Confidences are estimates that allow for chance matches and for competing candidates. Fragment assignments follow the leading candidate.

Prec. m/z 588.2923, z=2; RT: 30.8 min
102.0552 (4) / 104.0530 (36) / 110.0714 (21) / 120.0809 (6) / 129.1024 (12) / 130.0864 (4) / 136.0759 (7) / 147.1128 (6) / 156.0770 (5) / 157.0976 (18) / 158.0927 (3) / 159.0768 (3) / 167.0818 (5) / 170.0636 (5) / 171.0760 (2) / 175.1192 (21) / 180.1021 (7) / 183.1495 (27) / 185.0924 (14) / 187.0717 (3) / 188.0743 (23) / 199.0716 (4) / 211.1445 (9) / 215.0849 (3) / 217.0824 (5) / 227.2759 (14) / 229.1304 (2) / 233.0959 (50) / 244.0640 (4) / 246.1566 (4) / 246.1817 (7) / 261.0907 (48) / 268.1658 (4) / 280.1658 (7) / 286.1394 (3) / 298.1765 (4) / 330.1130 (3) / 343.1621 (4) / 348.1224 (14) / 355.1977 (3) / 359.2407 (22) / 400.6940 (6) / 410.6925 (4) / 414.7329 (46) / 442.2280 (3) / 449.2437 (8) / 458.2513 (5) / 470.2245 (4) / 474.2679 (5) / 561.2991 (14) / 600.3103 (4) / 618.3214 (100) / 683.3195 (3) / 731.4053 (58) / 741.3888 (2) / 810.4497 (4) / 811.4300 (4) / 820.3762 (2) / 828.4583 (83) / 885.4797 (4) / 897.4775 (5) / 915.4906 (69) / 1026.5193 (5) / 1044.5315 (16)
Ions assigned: {"618.3214": "y6", "828.4583": "y8", "915.4906": "y9", "731.4053": "y7", "233.0959": "a2", "261.0907": "b2", "414.7329": "y8^2", "104.0530": "immonium M", "183.1495": "int PL-CO", "359.2407": "y3", "175.1192": "y1", "157.0976": "int SP-CO", "1044.5315": "y10", "185.0924": "int SP", "348.1224": "b3", "561.2991": "y5", "211.1445": "int PL", "449.2437": "y9-H2O^2", "280.1658": "int SPL-H2O", "474.2679": "y4", "458.2513": "y9^2", "897.4775": "y9-H2O", "1026.5193": "y10-H2O", "167.0818": "int SP-H2O", "217.0824": "int ES", "199.0716": "int ES-H2O", "470.2245": "int PLGSD", "298.1765": "int SPL", "810.4497": "y8-H2O", "102.0552": "immonium E", "600.3103": "y6-H2O", "246.1566": "y2", "811.4300": "y8-NH3", "268.1658": "int PLG", "330.1130": "b3-H2O", "158.0927": "y1-NH3", "355.1977": "int SPLG", "229.1304": "y2-NH3"}
Peptide candidates:
1) MESPLGSDLAR (confidence 0.99)
PTMs: none | Monoisotopic mass: 1174.5652 Da | Error: +4.1 ppm | Measured neutral mass: 1174.570 Da | Residues whose order the peaks leave open: none

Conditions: The protein sample was treated with trypsin for digestion. Tandem mass spectra were obtained by HCD.